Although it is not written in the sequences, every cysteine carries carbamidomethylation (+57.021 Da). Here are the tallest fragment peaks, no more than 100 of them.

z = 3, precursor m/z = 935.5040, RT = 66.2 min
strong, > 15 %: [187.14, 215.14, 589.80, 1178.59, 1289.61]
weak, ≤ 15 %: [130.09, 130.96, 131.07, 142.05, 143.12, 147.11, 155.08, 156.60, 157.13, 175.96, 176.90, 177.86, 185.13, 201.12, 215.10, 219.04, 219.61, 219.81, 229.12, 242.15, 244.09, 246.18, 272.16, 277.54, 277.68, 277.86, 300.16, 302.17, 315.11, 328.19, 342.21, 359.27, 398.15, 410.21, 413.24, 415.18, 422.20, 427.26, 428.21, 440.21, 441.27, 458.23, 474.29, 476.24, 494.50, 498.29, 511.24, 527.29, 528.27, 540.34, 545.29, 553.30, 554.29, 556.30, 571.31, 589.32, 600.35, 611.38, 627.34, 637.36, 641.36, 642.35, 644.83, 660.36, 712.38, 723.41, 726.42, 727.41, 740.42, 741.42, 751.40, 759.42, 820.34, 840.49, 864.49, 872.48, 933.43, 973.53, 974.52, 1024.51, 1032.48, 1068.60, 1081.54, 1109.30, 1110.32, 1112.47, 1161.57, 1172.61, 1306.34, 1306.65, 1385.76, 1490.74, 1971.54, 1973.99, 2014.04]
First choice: TISSSLAVVDLIDAIQPGCINYDLVK 99%
Modified residues: only the fixed ones
Chemical formula: C124H206N30O41S
Precursor error: +8.0 ppm
Bonds covered: 19 of 25
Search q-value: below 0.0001
From protein: Plastin-3 (Pls3, Q99K51)
Location: 548-573
Organism: Mus musculus
Precursor neutral mass: 2803.490 Da
Ion assignments:
130.09  y1-NH3
147.11  y1
155.08  int. PG
157.13  int. LA-CO
185.13  int. LA
187.14  a2
201.12  int. IS
215.10  int. VD
215.14  b2
229.12  int. DL
242.15  int. IQ
246.18  y2
272.16  int. SLA
300.16  int. IDA
302.17  b3
315.11  int. PGC
328.19  int. VDL
359.27  y3
427.26  int. VVDL
441.27  int. VDLI
458.23  b5-H2O
474.29  y4
476.24  b5
571.31  b6-H2O
589.32  b6
589.80  y10²⁺
637.36  y5
642.35  b7-H2O
644.83  y11-H2O²⁺
660.36  b7
741.42  b8-H2O
751.40  y6
759.42  b8
840.49  b9-H2O
864.49  y7
973.53  b10
1024.51  y8
1068.60  b11-H2O
1081.54  y9
1161.57  y10-NH3
1178.59  y10
1289.61  y11-NH3
1306.65  y11
1385.76  b14

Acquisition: The specimen is from Mus musculus. Proteolytic enzyme: trypsin. Setup: Q Exactive, HCD.